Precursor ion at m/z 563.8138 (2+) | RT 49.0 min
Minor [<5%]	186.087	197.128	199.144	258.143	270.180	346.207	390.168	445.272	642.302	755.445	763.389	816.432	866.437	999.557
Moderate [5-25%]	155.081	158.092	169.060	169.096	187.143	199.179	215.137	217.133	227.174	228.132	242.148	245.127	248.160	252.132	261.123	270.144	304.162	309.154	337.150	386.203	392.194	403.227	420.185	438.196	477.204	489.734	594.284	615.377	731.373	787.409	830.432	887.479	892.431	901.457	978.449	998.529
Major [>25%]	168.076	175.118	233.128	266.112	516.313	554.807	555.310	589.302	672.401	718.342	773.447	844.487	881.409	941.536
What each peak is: y1 +R 175.118, y2 +E 304.162, y3 +V 403.227, y4 +I 516.313, y5 +V 615.377, y6 +G 672.401, y7 +T 773.447, y8 +A 844.487, y9 +P 941.536, b2 +QG 186.087, y3-NH3 386.203, y7-H2O 755.445, b2-H2O 168.076, b2-NH3 169.060, b3-NH3 266.112, b4-NH3 337.150, b5-NH3 438.196, b7-NH3 594.284, a2 158.092, parent-H2O²⁺ 554.807, int GP 155.081, int PA 169.096, int PAT-H2O 252.132, int TGV 258.143, int PAT 270.144, int GVI 270.180, parent-H2O²⁺ M+1 555.310
Ranked matches:
- QGPATGVIVER	0.99
Modifications: none | Chemical formula: C48H83N15O16 | Monoisotopic mass: 1125.6142 Da | Error: -1.0 ppm | Backbone bonds with an ion: 9 of 10 | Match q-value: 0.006 | Observed mass: 1125.613 Da | Residues the ladder does not order: Q1-G2

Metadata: Proteins were digested with trypsin. Measurements were performed with Q Exactive as the instrument.